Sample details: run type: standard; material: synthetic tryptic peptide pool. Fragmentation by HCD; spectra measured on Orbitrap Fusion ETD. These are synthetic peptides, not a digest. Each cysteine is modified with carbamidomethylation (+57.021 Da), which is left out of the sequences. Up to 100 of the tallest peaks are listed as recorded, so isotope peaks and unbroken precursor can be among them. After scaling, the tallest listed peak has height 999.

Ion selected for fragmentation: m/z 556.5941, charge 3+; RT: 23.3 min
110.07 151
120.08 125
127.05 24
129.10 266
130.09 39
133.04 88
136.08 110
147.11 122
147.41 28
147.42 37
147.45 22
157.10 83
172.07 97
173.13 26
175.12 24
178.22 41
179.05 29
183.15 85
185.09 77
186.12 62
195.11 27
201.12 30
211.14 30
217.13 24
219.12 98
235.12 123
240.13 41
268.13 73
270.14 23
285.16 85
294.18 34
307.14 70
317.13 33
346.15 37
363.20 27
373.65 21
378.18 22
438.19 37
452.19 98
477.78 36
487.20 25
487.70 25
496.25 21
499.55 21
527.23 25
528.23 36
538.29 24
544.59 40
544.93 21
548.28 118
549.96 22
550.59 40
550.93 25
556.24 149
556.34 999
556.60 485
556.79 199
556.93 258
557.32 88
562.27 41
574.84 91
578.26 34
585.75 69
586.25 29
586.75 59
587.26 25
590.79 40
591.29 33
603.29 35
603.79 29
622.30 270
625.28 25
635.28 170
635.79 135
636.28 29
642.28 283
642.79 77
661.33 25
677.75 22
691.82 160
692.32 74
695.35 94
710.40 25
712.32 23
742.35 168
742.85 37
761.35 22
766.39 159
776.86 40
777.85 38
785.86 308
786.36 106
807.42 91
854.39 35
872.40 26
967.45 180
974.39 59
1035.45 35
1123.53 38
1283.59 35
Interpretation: PSTVCGVCGKPFACK 99%
Modifications: only the fixed ones
Molecular formula: C70H114N20O21S3
Calculated monoisotopic mass: 1666.7630 Da
Mass error: -1.5 ppm
Matched intensity: 48%
Neutral mass: 1666.760 Da
Termini: one end was not made by the enzyme
Order taken from the database: G6-V7, G9-K10, P11-F12
Fragment matches:
556.60,prec³⁺
785.86,y14²⁺
642.28,y11²⁺
622.30,y5
129.10,y1-H2O
556.93,prec³⁺ 13C
967.45,y8
742.35,y13²⁺
691.82,y12²⁺
120.08,imm. F
147.11,y1
786.36,y14²⁺ 13C
219.12,internal FA
807.42,y7
133.04,imm. C(cam)
157.10,a2
185.09,b2
642.79,y11²⁺ 13C
692.32,y12²⁺ 13C
268.13,b3-H2O
307.14,y2
186.12,internal GK
562.27,y10²⁺
550.59,prec-H2O³⁺
776.86,y14-H2O²⁺
130.09,y1-NH3
1123.53,y10
742.85,y13²⁺ 13C
346.15,internal CGK
1283.59,y11
317.13,internal VCG
201.12,internal TV
173.13,internal TV-CO
550.93,prec-H2O³⁺ 13C
527.23,b5-H2O
378.18,y3